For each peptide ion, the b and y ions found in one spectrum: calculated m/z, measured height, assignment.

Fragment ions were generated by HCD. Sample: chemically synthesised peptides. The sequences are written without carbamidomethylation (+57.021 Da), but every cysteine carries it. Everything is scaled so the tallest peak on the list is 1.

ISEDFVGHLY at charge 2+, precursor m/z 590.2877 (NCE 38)
182.08 / 0.15 y1; 201.12 / 0.80 b2; 294.66 / 0.01 y5^2+; 295.17 / 0.28 y2; 330.17 / 0.02 b3;
368.19 / 0.01 y6^2+; 432.22 / 0.91 y3; 445.19 / 0.13 b4; 489.25 / 1.00 y4; 588.31 / 0.33 y5;
592.26 / 0.01 b5; 735.38 / 0.19 y6; 850.41 / 0.22 y7; 885.41 / 0.26 b8; 979.45 / 0.12 y8;
1066.48 / 0.33 y9

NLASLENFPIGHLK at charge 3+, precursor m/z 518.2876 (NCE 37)
147.11 / 0.27 y1; 228.13 / 0.32 b2; 260.20 / 0.13 y2; 299.17 / 0.12 b3; 332.71 / 0.22 y6^2+;
386.20 / 0.06 b4; 397.26 / 0.11 y3; 454.28 / 0.41 y4; 567.36 / 0.16 y5; 664.41 / 1.00 y6;
811.48 / 0.17 y7; 925.53 / 0.16 y8; 1054.57 / 0.07 y9

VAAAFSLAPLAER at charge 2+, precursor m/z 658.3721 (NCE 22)
171.11 / 0.17 b2; 175.12 / 0.02 y1; 242.15 / 0.33 b3; 304.16 / 0.03 y2; 313.19 / 0.38 b4;
375.20 / 0.03 y3; 428.75 / 0.01 y8^2+; 460.26 / 0.33 b5; 488.28 / 0.01 y4; 502.28 / 0.08 y9^2+;
537.80 / 0.02 y10^2+; 547.29 / 0.10 b6; 573.32 / 0.10 y11^2+; 585.34 / 0.95 y5; 608.84 / 0.04 y12^2+;
656.37 / 1.00 y6; 660.37 / 0.24 b7; 731.41 / 0.23 b8; 769.46 / 0.44 y7; 828.46 / 0.01 b9;
856.49 / 0.96 y8; 941.55 / 0.01 b10; 1003.56 / 0.68 y9; 1012.58 / 0.01 b11; 1074.59 / 0.18 y10;
1141.63 / 0.01 b12; 1145.63 / 0.13 y11; 1216.67 / 0.01 y12

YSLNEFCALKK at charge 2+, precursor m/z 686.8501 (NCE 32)
147.11 / 0.27 y1; 251.10 / 0.69 b2; 275.21 / 0.37 y2; 364.19 / 0.03 b3; 388.29 / 0.16 y3;
448.24 / 0.02 y7^2+; 459.33 / 0.18 y4; 478.23 / 0.06 b4; 505.26 / 0.29 y8^2+; 561.80 / 0.39 y9^2+;
605.32 / 0.42 y10^2+; 607.27 / 0.07 b5; 619.36 / 0.35 y5; 754.34 / 0.01 b6; 766.43 / 0.63 y6;
895.47 / 0.52 y7; 914.37 / 0.01 b7; 985.41 / 0.02 b8; 1009.51 / 1.00 y8; 1122.60 / 0.39 y9;
1209.63 / 0.26 y10; 1226.59 / 0.01 b10